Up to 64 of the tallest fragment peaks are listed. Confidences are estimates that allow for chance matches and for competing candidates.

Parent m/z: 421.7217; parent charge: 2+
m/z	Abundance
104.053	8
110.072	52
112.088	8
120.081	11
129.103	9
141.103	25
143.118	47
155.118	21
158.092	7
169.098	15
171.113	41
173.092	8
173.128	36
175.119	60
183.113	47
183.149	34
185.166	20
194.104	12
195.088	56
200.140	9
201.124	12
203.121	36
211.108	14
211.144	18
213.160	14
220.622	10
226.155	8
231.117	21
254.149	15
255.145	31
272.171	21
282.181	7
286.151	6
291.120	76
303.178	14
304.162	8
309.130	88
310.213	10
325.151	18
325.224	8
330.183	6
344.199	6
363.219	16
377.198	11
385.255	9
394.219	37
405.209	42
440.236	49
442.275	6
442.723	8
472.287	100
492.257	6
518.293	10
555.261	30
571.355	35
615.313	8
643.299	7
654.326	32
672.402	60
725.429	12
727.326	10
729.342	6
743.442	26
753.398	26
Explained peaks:
112.088,imm. R-NH3
158.092,y1-NH3
175.119,y1
183.113,a2
211.108,b2
286.151,y2-H2O
304.162,y2
325.151,b3
405.209,y3
518.293,y4
615.313,y5-NH3
Leading candidate: [-17.0265]-QVNLTER (90%)
Modifications: cyclisation to pyroglutamate on the N-terminus
Elemental formula: C35H59N11O13
Calculated mass: 841.4294 Da
Neutral mass: 841.429 Da
Order taken from the database: Q1-V2

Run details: Proteolysis was carried out with trypsin. The measurements used Q Exactive HF as the mass spectrometer and HCD for fragmentation.